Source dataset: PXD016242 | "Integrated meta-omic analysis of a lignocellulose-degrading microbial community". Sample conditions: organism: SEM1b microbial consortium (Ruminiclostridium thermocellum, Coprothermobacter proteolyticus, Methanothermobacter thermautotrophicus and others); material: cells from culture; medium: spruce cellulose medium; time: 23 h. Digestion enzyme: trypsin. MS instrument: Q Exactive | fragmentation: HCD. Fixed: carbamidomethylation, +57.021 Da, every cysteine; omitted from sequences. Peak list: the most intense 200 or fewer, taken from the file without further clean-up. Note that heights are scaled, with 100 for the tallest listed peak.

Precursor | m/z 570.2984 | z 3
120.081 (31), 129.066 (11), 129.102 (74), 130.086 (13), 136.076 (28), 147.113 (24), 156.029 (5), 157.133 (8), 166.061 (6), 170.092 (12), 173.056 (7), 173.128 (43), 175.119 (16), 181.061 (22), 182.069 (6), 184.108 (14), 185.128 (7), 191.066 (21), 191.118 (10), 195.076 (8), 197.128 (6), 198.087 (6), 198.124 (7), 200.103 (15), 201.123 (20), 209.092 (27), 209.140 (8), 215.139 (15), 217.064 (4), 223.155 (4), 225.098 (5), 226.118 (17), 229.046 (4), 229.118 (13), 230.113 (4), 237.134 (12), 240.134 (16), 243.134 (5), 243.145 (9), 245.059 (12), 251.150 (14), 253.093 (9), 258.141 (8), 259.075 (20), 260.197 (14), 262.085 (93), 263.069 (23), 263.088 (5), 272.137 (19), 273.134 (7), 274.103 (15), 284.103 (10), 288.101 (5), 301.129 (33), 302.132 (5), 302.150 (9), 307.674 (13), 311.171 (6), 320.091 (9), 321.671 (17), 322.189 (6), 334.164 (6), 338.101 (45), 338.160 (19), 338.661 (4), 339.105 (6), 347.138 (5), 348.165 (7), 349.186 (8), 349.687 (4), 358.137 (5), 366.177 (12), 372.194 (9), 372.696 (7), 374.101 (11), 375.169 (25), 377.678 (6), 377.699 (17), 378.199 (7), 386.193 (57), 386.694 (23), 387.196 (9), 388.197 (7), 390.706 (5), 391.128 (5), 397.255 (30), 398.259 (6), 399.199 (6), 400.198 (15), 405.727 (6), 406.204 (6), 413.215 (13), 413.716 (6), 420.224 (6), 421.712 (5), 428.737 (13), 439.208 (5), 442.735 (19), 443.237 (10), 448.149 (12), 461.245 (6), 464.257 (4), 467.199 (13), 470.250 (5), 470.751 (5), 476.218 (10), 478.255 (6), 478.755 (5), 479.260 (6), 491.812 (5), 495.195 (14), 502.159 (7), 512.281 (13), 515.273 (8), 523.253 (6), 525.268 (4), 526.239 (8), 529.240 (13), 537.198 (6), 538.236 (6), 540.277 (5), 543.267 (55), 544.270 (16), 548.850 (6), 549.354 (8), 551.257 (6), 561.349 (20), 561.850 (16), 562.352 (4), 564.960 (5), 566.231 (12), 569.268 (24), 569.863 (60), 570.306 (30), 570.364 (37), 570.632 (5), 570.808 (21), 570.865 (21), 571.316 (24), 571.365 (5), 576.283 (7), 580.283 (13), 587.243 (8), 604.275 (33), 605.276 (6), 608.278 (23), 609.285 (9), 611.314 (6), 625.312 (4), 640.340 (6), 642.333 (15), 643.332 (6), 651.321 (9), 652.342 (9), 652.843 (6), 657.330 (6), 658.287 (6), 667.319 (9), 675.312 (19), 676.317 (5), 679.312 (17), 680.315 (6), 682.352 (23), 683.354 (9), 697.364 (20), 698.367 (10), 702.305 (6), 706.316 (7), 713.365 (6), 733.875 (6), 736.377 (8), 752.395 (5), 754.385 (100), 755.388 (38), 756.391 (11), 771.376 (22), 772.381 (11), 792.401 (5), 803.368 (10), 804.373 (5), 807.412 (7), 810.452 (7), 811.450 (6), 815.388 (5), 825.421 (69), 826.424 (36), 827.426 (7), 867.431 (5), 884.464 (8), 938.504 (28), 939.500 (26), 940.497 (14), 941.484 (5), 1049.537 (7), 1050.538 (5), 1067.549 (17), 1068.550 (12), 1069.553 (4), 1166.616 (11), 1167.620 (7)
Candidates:
  NKYHVELAGGQDHLK (99%)
Formula: C75H117N23O23 | Precursor mass error: +2.4 ppm | Measured neutral mass: 1707.873 Da | Stretches of unproven order: N1-K2
Annotation:
129.10,y1-18
130.09,y1-17
136.08,immonium Y
147.11,y1
226.12,b2-17
243.15,b2
260.20,y2
272.14,b4^2
321.67,b5^2
348.17,int(HVE-18)
349.19,y6^2
349.69,y6^2 M+1
358.14,int(GGQD)
366.18,int(HVE)
377.68,b6-17^2
377.70,y7^2
378.20,y7^2 M+1
386.19,b6^2
386.69,b6^2 M+1
387.20,b6^2 M+2
397.26,y3
398.26,y3 M+1
400.20,int(YHV)
406.20,b3
413.22,y8^2
413.72,y8^2 M+1
442.74,b7^2
443.24,b7^2 M+1
461.25,y9-17^2
478.26,b8^2
478.76,b8^2 M+1
479.26,int(HVEL)
512.28,y4
515.27,a4
525.27,y10-18^2
526.24,b4-17
529.24,int(YHVE)
543.27,b4
544.27,b4 M+1
625.31,b5-17
640.34,y5
642.33,b5
643.33,b5 M+1
652.34,y12^2
652.84,y12^2 M+1
697.36,y6
698.37,y6 M+1
733.88,y13^2
736.38,y7-18
754.39,y7
755.39,y7 M+1
756.39,y7 M+2
771.38,b6
772.38,b6 M+1
807.41,y8-18
825.42,y8
826.42,y8 M+1
827.43,y8 M+2
867.43,b7-17
884.46,b7
938.50,y9
939.50,y9 M+1
940.50,y9 M+2
1049.54,y10-18
1050.54,y10-18 M+1
1067.55,y10
1068.55,y10 M+1
1069.55,y10 M+2
1166.62,y11
1167.62,y11 M+1